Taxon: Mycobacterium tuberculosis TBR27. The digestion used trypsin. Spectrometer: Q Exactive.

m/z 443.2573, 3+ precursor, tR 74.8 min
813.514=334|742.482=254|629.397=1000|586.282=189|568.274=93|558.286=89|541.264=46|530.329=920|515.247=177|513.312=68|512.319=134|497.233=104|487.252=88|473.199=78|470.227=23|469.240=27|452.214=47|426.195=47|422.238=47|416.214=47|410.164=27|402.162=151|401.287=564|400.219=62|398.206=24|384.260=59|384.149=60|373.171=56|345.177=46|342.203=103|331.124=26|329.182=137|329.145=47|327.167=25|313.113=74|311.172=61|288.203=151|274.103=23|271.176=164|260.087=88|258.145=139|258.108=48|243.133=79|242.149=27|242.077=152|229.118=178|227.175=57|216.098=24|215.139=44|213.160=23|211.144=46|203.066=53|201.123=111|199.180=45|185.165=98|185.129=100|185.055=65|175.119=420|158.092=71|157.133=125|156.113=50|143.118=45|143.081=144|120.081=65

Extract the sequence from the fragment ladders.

Neutral mass 1326.750 Da (precursor m/z 443.2573, 3+).

Beginning at water plus a proton (19.018), read the y ions from the C-terminus:
y1 175.119: +156.101 = R
y2 288.203: +113.084 = L/I
y3 401.287: +113.084 = L/I
y4 530.329: +129.042 = E
y5 629.397: +99.068 = V
y6 742.482: +113.085 = L/I
y7 813.514: +71.032 = A
Spacing between the final y ion and MH+: 514.24 = an unassigned stretch

b series, N-terminal residue first, counted from a proton (1.007):
b2 143.081: +142.074 = a mass that would fit A + A
b3 258.108: +115.027 = D
b5 402.162: +144.054 = a gap (could be G + S, in either order)
b6 515.247: +113.085 = L/I
b7 586.282: +71.035 = A

Result: <gap 142.074>D<gap 144.054>LALVELLR, incomplete where a mass is shown. Each L may be isoleucine.

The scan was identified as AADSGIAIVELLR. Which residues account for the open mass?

AA weighs 142.074, for the gap of 142.074.
SG weighs 144.053, for the gap of 144.054.
Total: 1326.751 Da calculated, 1326.750 Da from the precursor.

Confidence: 99%
Fragment ions: 143.081 is b2, 157.133 is int. IA-CO, 158.092 is y1-NH3, 175.119 is y1, 185.055 is int. DS-H2O, 185.129 is int. IA, 185.165 is int. IV-CO, 199.180 is int. LL-CO, 201.123 is int. VE-CO, 203.066 is int. DS, 213.160 is int. IV, 215.139 is int. EL-CO, 227.175 is int. LL, 229.118 is int. VE, 242.077 is int. DSG-H2O, 242.149 is int. GIA, 243.133 is int. EL, 258.108 is b3, 258.145 is int. SGI, 260.087 is int. DSG, 271.176 is y2-NH3, 274.103 is int. ADS, 288.203 is y2, 329.182 is int. SGIA, 331.124 is int. ADSG, 342.203 is int. IVE, 373.171 is int. DSGI, 384.149 is b5-H2O, 384.260 is y3-NH3, 401.287 is y3, 402.162 is b5, 487.252 is a6, 497.233 is b6-H2O, 512.319 is y4-H2O, 515.247 is b6, 530.329 is y4, 558.286 is a7, 568.274 is b7-H2O, 586.282 is b7, 629.397 is y5, 742.482 is y6, 813.514 is y7